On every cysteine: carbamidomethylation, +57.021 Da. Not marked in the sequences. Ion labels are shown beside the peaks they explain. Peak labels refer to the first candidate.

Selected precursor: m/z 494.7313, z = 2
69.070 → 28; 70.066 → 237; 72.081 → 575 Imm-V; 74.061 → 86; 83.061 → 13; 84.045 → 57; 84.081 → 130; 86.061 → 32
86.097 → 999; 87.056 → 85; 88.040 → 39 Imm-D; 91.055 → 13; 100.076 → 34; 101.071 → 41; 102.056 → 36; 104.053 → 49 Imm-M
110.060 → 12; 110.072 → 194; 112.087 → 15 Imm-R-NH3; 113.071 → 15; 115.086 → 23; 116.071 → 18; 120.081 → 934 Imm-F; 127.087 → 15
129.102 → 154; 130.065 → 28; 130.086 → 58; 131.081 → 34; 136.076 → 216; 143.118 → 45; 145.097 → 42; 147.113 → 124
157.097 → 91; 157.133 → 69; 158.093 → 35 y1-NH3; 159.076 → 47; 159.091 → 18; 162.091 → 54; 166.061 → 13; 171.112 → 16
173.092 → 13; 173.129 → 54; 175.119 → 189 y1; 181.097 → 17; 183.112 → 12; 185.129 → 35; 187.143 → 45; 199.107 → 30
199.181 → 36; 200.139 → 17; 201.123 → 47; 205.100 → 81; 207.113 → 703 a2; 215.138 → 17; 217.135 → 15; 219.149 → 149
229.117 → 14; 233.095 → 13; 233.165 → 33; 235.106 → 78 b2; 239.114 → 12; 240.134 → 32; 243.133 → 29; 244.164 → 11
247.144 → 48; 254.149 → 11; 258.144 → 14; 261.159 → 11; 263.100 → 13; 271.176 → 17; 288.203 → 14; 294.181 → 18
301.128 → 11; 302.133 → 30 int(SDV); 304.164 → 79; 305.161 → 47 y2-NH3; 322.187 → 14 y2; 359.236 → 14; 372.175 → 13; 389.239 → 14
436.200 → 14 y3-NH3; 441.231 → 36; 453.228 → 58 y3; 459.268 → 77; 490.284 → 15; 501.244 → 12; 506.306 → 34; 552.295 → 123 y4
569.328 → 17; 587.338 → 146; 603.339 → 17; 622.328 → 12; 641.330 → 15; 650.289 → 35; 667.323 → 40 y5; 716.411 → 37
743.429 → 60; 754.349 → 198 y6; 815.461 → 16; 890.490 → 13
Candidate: SFSDVMFR (confidence 99%)
Molecular formula: C44H65N11O13S
Calculated mass: 987.4484 Da
Mass error: -0.4 ppm
Bond coverage: 6 of 7
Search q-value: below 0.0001

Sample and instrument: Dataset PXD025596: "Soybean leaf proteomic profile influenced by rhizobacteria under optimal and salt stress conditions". The sample was obtained from Glycine max. Conditions of this sample: material: leaf; setting: growth chamber, vermiculite; time: 28 days after planting. The protease used was trypsin. Which instrument? Q Exactive HF.